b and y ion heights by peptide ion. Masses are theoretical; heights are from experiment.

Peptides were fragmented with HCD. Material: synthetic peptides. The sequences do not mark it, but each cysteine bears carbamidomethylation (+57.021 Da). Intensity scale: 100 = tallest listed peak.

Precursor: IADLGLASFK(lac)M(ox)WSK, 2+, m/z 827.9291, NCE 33
147.113,26 = y1
185.128,49 = b2
234.145,14 = y2
300.155,99 = b3
420.224,18 = y3
470.261,32 = b5
567.260,23 = y4
767.376,16 = y5
914.444,14 = y6
1001.476,50 = y7
1072.513,65 = y8
1185.597,18 = y9
1242.619,100 = y10
1470.730,10 = y12

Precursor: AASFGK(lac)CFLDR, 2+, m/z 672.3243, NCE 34
143.081,55 = b2
175.119,100 = y1
230.114,47 = b3
290.146,33 = y2
377.182,3 = b4
403.230,28 = y3
434.203,3 = b5
484.237,15 = y7++
550.298,49 = y4
967.467,55 = y7

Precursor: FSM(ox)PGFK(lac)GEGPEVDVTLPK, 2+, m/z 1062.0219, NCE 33
147.113,19 = y1
244.166,100 = y2
357.250,15 = y3
382.143,17 = b3
458.297,13 = y4
557.366,16 = y5
672.393,9 = y6
726.329,5 = b13++
771.461,7 = y7
871.454,45 = y16++
997.556,7 = y9
1054.578,35 = y10
1183.620,9 = y11
1240.642,57 = y12
1440.758,27 = y13
1741.901,26 = y16

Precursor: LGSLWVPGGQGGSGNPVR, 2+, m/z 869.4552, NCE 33
171.113,2 = b2
175.119,3 = y1
258.145,5 = b3
371.229,2 = b4
541.771,5 = y12++
557.308,6 = b5
591.305,1 = y13++
656.377,6 = b6
743.379,3 = y8
871.438,1 = y9
928.460,2 = y10
985.481,4 = y11
1082.534,100 = y12
1181.602,13 = y13
1367.670,4 = b15
1367.682,4 = y14

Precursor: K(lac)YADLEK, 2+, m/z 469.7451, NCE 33
147.113,100 = y1
276.155,21 = y2
288.155,11 = y5++
364.187,19 = b2
389.239,22 = y3
435.224,15 = b3
504.266,16 = y4
550.251,11 = b4
575.304,81 = y5
738.367,50 = y6

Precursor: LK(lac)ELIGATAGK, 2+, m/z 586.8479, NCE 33
147.113,45 = y1
204.134,20 = y2
275.171,15 = y3
314.207,48 = b2
376.219,20 = y4
443.250,48 = b3
447.256,8 = y5
504.278,56 = y6
530.306,6 = y10++
556.334,13 = b4
617.362,40 = y7
730.446,35 = y8
859.488,100 = y9
1059.604,15 = y10

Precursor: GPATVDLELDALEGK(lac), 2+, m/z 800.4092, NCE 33
155.081,10 = b2
226.119,7 = b3
276.155,29 = y2
426.235,32 = b5
541.262,100 = b6
589.319,84 = y5
654.346,10 = b7
783.388,14 = b8

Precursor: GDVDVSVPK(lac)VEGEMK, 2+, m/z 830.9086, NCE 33
147.113,10 = y1
173.056,5 = b2
272.124,11 = b3
278.153,5 = y2
387.151,26 = b4
464.217,11 = y4
486.219,5 = b5
495.252,6 = y8++
573.251,5 = b6
593.260,17 = y5
692.328,12 = y6
692.336,12 = b13++
989.497,100 = y8
1088.566,11 = y9
1175.598,26 = y10
1274.666,5 = y11

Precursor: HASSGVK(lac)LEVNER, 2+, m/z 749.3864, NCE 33
175.119,23 = y1
209.103,99 = b2
296.135,8 = b3
418.204,4 = y3
517.273,10 = y4
539.257,8 = b6
646.315,9 = y5
739.373,7 = b7
759.400,18 = y6
959.516,19 = y7
1058.584,4 = y8
1115.605,17 = y9
1202.638,37 = y10
1289.670,100 = y11
1360.707,51 = y12

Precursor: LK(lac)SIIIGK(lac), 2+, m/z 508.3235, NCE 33
276.155,21 = y2
314.207,8 = b2
389.239,55 = y3
401.239,83 = b3
451.781,5 = y7++
502.324,35 = y4
514.324,38 = b4
627.408,5 = b5
702.440,23 = y6
902.556,100 = y7

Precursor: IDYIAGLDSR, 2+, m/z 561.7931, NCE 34
175.119,10 = y1
229.118,41 = b2
262.151,59 = y2
377.178,6 = y3
392.182,48 = b3
490.262,3 = y4
505.266,5 = b4
547.283,41 = y5
618.321,100 = y6
633.324,3 = b6
731.405,38 = y7
894.468,36 = y8
1009.495,28 = y9